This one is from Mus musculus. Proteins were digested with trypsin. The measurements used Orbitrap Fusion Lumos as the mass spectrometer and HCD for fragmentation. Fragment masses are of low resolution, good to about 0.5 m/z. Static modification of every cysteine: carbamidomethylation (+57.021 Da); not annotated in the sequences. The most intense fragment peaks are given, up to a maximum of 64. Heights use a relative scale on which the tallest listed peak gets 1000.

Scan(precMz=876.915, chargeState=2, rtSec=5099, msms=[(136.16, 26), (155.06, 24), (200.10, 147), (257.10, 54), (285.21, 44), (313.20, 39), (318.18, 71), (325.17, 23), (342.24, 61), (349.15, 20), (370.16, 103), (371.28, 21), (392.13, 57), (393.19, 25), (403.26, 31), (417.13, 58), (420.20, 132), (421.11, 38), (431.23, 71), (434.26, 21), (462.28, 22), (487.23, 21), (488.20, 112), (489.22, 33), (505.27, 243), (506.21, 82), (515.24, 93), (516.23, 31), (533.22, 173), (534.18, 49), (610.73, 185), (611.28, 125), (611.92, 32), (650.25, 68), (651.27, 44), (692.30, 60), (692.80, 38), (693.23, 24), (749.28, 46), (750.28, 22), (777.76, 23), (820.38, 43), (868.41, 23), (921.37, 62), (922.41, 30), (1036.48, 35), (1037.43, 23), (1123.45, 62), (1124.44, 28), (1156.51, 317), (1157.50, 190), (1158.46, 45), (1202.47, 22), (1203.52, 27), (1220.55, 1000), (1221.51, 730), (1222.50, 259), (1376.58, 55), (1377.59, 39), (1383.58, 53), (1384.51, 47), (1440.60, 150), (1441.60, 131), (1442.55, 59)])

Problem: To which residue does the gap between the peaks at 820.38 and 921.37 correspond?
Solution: gap=100.99; residue=threonine (T); residue mass=101.05

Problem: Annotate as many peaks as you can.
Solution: 136.16 immonium Y, 200.10 b3, 285.21 a4, 313.20 b4, 342.24 a5, 370.16 b5, 371.28 b5 13C, 393.19 y3, 505.27 a6, 515.24 b6-H2O, 533.22 b6, 534.18 b6 13C, 610.73 y11^2, 650.25 y5, 692.30 y12^2, 749.28 y6, 750.28 y6 13C, 820.38 y7, 921.37 y8, 922.41 y8 13C, 1036.48 y9, 1037.43 y9 13C, 1123.45 y10, 1124.44 y10 13C, 1202.47 y11-H2O, 1220.55 y11, 1221.51 y11 13C, 1383.58 y12, 1384.51 y12 13C, 1440.60 y13, 1441.60 y13 13C

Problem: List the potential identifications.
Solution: GAALGYPSDTAVQEM(ox)AR
Est. probability: 0.99
Alternatives: none

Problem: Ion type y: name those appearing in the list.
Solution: y3, y5, y6, y7, y8, y9, y10, y11, y12 and y13.

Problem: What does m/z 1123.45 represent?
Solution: m/z 1123.45 is due to y10, that is, the last 10 residues (SDTAVQEMAR), charge 1+.